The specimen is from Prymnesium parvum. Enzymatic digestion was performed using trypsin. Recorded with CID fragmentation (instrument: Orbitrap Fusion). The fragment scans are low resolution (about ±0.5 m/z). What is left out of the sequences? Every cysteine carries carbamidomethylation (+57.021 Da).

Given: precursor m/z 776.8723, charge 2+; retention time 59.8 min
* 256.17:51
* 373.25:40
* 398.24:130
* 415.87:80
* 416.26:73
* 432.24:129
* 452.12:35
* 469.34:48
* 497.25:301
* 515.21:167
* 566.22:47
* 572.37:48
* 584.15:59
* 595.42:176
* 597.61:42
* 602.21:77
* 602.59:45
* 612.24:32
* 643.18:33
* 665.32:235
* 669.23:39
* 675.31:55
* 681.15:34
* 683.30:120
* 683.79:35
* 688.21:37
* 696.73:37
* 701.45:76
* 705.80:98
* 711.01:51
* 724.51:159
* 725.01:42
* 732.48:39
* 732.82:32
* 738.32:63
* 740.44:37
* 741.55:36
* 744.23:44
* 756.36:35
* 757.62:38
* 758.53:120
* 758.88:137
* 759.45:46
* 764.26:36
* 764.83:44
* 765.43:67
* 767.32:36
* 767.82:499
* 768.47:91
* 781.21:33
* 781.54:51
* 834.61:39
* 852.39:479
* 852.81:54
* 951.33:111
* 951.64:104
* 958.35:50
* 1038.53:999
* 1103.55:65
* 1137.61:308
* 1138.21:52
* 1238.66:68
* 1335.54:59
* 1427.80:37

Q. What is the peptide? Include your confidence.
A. AADGTVSVQEYDVAK
Certainty: 99%

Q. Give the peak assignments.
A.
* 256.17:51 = none
* 373.25:40 = none
* 398.24:130 = b5-H2O
* 415.87:80 = none
* 416.26:73 = b5
* 432.24:129 = y4
* 452.12:35 = none
* 469.34:48 = none
* 497.25:301 = b6-H2O
* 515.21:167 = b6
* 566.22:47 = none
* 572.37:48 = none
* 584.15:59 = b7-H2O
* 595.42:176 = y5
* 597.61:42 = none
* 602.21:77 = b7
* 602.59:45 = none
* 612.24:32 = none
* 643.18:33 = none
* 665.32:235 = none
* 669.23:39 = none
* 675.31:55 = none
* 681.15:34 = none
* 683.30:120 = b8-H2O
* 683.79:35 = none
* 688.21:37 = none
* 696.73:37 = none
* 701.45:76 = b8
* 705.80:98 = y13++
* 711.01:51 = none
* 724.51:159 = y6
* 725.01:42 = none
* 732.48:39 = none
* 732.82:32 = none
* 738.32:63 = none
* 740.44:37 = none
* 741.55:36 = none
* 744.23:44 = none
* 756.36:35 = none
* 757.62:38 = none
* 758.53:120 = none
* 758.88:137 = none
* 759.45:46 = none
* 764.26:36 = none
* 764.83:44 = none
* 765.43:67 = none
* 767.32:36 = none
* 767.82:499 = precursor-H2O++
* 768.47:91 = none
* 781.21:33 = none
* 781.54:51 = none
* 834.61:39 = none
* 852.39:479 = y7
* 852.81:54 = none
* 951.33:111 = y8
* 951.64:104 = none
* 958.35:50 = b10
* 1038.53:999 = y9
* 1103.55:65 = b11-H2O
* 1137.61:308 = y10
* 1138.21:52 = none
* 1238.66:68 = y11
* 1335.54:59 = b13
* 1427.80:37 = none

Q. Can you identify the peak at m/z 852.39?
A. m/z 852.39 is assigned as y7, that is, the last 7 residues (QEYDVAK), charge 1+.

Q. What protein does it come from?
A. Inorganic phosphate transporter (AB1Y20_018561, A0AB34JQ98), residues 103 to 117.

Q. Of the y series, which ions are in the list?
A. y4, y5, y6, y7, y8, y9, y10, y11 and y13.